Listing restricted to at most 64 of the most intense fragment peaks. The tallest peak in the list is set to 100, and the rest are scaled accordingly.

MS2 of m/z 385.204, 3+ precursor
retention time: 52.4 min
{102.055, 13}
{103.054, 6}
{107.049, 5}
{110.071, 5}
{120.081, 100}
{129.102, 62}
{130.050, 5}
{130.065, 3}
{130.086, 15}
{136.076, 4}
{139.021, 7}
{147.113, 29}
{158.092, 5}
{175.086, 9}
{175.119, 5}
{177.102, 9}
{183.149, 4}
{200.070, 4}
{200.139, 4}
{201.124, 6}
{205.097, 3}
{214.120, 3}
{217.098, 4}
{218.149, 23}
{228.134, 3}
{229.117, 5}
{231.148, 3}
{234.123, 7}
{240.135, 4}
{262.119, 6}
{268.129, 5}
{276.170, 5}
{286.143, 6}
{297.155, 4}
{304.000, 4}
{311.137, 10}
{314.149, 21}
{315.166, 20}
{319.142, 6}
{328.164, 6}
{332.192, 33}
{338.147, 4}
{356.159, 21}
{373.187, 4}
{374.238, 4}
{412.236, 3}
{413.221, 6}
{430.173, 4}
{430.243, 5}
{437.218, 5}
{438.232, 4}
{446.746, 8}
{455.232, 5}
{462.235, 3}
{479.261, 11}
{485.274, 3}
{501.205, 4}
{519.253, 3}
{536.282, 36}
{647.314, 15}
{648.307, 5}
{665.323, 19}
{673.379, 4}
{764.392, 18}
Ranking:
  NFKVEGFNAK (99%)
Modifications: none
Monoisotopic mass: 1152.5928 Da
Cleavages seen: 8 of 9
Order not fixed by the main ion series: N1-F2
Explained peaks: 102.055 = imm. E | 120.081 = imm. F | 129.102 = y1-H2O | 130.086 = y1-NH3 | 147.113 = y1 | 177.102 = internal GF-CO | 200.139 = y2-H2O | 201.124 = y2-NH3 | 205.097 = internal GF | 218.149 = y2 | 229.117 = internal VE | 234.123 = a2 | 240.135 = y4++ | 262.119 = b2 | 276.170 = internal FK | 315.166 = y3-NH3 | 319.142 = internal GFN | 332.192 = y3 | 373.187 = b3-NH3 | 438.232 = y8-NH3++ | 446.746 = y8++ | 462.235 = y4-NH3 | 479.261 = y4 | 519.253 = y5-NH3 | 536.282 = y5 | 647.314 = y6-H2O | 665.323 = y6 | 764.392 = y7

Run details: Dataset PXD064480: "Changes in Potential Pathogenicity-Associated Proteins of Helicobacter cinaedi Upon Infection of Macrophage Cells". The analysed material came from Helicobacter cinaedi CCUG 18818 = ATCC BAA-847. Sample details: strain: ATCC BAA-847. Proteolysis: trypsin. Instrument of acquisition: Q Exactive HF.